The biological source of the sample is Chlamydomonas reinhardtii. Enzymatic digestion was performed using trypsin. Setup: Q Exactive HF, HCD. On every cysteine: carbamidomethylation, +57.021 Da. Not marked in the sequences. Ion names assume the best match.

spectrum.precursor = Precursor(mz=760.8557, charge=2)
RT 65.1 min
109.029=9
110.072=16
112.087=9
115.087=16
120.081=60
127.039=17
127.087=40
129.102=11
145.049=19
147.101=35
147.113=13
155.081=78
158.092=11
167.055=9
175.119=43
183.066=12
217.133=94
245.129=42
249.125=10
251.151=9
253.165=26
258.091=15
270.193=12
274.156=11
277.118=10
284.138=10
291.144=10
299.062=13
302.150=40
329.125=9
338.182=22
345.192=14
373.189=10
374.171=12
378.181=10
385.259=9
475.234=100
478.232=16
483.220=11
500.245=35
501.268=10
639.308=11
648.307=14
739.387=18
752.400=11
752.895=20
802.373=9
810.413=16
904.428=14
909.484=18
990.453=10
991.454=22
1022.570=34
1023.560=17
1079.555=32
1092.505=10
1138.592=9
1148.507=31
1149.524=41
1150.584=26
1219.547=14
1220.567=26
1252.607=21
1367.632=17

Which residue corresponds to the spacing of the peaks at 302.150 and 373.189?
Here the gap is 71.039, a match for alanine (A) with its residue mass of 71.037.

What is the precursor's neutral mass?
1519.697 Da, obtained as 2 × (m/z − 1.00728).

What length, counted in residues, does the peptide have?
Residues: 14.

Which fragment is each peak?
m/z 112.09: imm R-NH3
m/z 120.08: imm F
m/z 127.09: a2+
m/z 155.08: b2+
m/z 158.09: y1-NH3+
m/z 175.12: y1+
m/z 274.16: a3+
m/z 284.14: b3-H2O+
m/z 302.15: b3+
m/z 338.18: y2+
m/z 345.19: a4+
m/z 373.19: b4+
m/z 639.31: y5+
m/z 802.37: y6+
m/z 990.45: y8+

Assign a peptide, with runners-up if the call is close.
* GPFAGTSTYATEYR, probability 99%